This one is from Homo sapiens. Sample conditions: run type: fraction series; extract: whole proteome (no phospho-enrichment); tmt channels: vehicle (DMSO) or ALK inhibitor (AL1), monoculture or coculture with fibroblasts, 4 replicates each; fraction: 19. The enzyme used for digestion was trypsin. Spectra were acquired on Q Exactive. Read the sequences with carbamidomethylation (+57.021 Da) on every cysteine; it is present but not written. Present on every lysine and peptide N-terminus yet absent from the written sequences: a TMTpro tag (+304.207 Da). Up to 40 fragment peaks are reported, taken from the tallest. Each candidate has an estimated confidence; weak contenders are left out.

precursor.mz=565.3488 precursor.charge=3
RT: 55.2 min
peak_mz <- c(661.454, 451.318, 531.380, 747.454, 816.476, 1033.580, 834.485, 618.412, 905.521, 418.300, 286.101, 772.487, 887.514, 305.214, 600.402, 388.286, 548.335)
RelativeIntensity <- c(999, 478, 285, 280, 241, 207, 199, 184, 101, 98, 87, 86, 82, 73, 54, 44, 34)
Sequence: LLSESAQPLK (prob. 99%)
Modified residues: only the fixed ones | Elemental formula: C64[13C]14H134N14[15N]4O22 | Theoretical neutral mass: 1693.0271 Da | Error: -1.5 ppm | Matched intensity: 95% | Precursor neutral mass: 1693.025 Da
Ions assigned: 305.214: cleaved tag | 418.300: b_1 | 451.318: y_1 | 531.380: b_2 | 600.402: b_3-18 | 618.412: b_3 | 661.454: y_3 | 747.454: b_4 | 772.487: y_4-17 | 816.476: b_5-18 | 834.485: b_5 | 887.514: b_6-18 | 905.521: b_6 | 1033.580: b_7